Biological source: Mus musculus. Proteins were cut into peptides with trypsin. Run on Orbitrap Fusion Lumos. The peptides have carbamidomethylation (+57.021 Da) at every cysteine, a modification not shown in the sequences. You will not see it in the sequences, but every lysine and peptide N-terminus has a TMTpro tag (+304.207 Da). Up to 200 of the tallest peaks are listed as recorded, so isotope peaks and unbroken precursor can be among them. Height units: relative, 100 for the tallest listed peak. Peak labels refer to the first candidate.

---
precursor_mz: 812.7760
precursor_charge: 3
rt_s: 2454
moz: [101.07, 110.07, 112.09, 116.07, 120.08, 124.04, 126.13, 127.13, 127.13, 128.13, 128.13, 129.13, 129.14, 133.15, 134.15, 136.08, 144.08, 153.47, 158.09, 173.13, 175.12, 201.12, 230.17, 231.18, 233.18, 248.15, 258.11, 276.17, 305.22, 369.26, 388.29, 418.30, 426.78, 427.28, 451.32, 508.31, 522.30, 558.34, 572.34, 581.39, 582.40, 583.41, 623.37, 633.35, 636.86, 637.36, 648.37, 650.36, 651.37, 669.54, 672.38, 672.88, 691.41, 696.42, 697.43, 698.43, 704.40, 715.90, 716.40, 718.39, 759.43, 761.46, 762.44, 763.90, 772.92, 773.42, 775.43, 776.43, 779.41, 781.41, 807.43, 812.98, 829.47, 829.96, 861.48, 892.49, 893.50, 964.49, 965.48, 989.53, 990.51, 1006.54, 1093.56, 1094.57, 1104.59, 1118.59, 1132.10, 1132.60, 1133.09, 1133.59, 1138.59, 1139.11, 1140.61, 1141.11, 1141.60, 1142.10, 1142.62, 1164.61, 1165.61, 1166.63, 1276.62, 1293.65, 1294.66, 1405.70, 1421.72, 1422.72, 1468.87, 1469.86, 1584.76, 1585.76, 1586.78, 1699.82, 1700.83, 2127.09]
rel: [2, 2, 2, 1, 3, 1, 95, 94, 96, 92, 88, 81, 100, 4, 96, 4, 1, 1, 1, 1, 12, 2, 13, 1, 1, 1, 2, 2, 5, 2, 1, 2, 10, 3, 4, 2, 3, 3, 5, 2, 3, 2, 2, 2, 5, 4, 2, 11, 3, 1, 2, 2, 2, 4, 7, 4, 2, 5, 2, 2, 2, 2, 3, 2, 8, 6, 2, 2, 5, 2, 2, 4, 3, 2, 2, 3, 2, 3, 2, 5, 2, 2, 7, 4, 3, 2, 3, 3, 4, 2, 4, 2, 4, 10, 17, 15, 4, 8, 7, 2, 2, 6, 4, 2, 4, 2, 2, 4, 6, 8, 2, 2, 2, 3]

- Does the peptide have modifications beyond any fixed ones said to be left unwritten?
  Modifications to report: none.

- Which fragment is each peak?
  {"175.12": "y1", "276.17": "y2", "522.30": "y4", "650.36": "y5", "779.41": "y6", "892.49": "y7", "1006.54": "y8", "1093.56": "y9", "1164.61": "y10", "1293.65": "y11", "1421.72": "y12", "1584.76": "y13", "1699.82": "y14", "369.26": "b1++", "426.78": "b2++", "508.31": "b3++", "572.34": "b4++", "636.86": "b5++", "672.38": "b6++", "715.90": "b7++", "772.92": "b8++", "829.47": "b9++", "158.09": "y1-NH3", "633.35": "y5-NH3", "989.53": "y8-NH3", "1276.62": "y11-NH3", "763.90": "b8-H2O++", "173.13": "internal VT-CO", "201.12": "internal VT", "101.07": "imm. Q", "112.09": "imm. R-NH3", "120.08": "imm. F", "136.08": "imm. Y", "305.22": "cleaved tag", "126.13": "reporter ion", "127.13": "reporter ion", "127.13": "reporter ion", "128.13": "reporter ion", "128.13": "reporter ion", "129.13": "reporter ion", "129.14": "reporter ion", "133.15": "reporter ion", "134.15": "reporter ion", "427.28": "b2++ iso1", "637.36": "b5++ iso1", "651.37": "y5 iso1", "716.40": "b7++ iso1", "773.42": "b8++ iso1", "893.50": "y7 iso1", "1094.57": "y9 iso1", "1165.61": "y10 iso1", "1294.66": "y11 iso1", "1422.72": "y12 iso1", "1585.76": "y13 iso1", "1700.83": "y14 iso1"}

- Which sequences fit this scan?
  1. KDYQEASNLEQFVTR	99%